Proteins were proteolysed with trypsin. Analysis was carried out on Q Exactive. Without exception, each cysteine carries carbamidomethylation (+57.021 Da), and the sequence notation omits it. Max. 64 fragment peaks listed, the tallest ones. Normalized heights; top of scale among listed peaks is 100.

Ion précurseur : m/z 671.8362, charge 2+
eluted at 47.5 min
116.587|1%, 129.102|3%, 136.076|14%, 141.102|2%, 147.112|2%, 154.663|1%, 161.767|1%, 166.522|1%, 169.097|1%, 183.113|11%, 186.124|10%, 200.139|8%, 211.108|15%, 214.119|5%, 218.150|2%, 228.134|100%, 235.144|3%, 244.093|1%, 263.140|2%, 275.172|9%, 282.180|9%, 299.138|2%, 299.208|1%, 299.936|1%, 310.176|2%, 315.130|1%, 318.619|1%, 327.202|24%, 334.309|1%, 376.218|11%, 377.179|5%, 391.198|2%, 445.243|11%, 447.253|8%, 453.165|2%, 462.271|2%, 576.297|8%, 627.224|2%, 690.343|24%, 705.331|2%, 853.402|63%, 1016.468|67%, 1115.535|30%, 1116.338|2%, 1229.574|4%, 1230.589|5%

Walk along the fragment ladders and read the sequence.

Precursor m/z = 671.8362, charge = 2+, neutral mass = 1341.658 Da.

Take water plus a proton (19.018) as the start and read the y series from the C-terminus:
y1 147.112: +128.094 = K
y2 218.150: +71.038 = A
y3 275.172: +57.022 = G
y4 376.218: +101.046 = T
y5 447.253: +71.035 = A
y6 576.297: +129.044 = E
y7 690.343: +114.046 = N
y8 853.402: +163.059 = Y
y9 1016.468: +163.066 = Y
y10 1115.535: +99.067 = V
y11 1229.574: +114.039 = N
Whole peptide (MH+) minus the last y ion: 113.09 = L/I

b series, read from the N-terminus, beginning at a proton (1.007):
b2 228.134: +227.127 = a mass that would fit A + R, or L/I + N, or Q + V
b3 327.202: +99.068 = V

matched_peptide = INVYYNEATGAK; calculated_mass = 1341.656 Da. The ladders do not distinguish L from I.

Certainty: 0.99
Peak identities: 147.11 y1+ | 218.15 y2+ | 275.17 y3+ | 376.22 y4+ | 447.25 y5+ | 576.30 y6+ | 690.34 y7+ | 853.40 y8+ | 1016.47 y9+ | 1115.54 y10+ | 1229.57 y11+ | 228.13 b2+ | 327.20 b3+ | 129.10 y1-H2O+ | 211.11 b2-NH3+ | 310.18 b3-NH3+ | 200.14 a2+ | 299.21 a3+ | 186.12 int NV-CO | 214.12 int NV | 235.14 int VY-CO | 244.09 int NE | 263.14 int VY | 315.13 int NEA | 377.18 int NVY | 136.08 Imm-Y